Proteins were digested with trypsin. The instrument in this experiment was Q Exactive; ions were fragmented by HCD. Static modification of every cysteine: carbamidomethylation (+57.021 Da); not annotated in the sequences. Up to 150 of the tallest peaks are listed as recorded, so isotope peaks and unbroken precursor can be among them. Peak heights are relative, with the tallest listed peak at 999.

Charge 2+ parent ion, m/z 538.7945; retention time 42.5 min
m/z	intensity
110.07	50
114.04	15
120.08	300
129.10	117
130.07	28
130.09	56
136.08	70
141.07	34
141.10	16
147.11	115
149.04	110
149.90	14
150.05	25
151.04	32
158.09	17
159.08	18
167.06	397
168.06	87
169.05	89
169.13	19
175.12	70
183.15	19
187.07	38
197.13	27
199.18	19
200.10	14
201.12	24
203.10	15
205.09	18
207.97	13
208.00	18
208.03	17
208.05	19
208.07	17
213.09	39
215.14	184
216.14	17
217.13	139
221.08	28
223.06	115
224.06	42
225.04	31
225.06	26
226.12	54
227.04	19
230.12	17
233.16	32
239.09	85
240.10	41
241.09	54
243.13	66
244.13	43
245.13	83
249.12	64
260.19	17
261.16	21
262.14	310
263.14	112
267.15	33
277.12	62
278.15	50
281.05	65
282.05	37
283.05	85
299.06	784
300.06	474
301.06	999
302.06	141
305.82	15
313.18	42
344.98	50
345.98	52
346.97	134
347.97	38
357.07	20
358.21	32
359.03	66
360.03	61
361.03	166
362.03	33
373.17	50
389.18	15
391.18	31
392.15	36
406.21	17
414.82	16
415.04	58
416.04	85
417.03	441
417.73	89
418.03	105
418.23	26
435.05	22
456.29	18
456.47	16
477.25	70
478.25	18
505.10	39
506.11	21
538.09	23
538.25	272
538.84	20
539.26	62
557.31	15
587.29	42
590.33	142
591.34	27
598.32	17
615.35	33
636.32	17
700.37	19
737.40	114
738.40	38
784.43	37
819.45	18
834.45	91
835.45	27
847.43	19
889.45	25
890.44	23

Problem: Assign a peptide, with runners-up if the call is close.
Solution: LEPFLAQMK 99%

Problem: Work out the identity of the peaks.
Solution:
Imm-F	120.08
a2	215.14
y5	590.33
y1-H2O	129.10
y1	147.11
y6	737.40
y7	834.45
y7^2	417.73
y4	477.25
b2	243.13
y1-NH3	130.09
y2	278.15
y5 13C	591.34
y7 13C	835.45
y7^2 13C	418.23
y4 13C	478.25
y3	406.21
y3-NH3	389.18

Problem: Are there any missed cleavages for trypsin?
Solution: None present.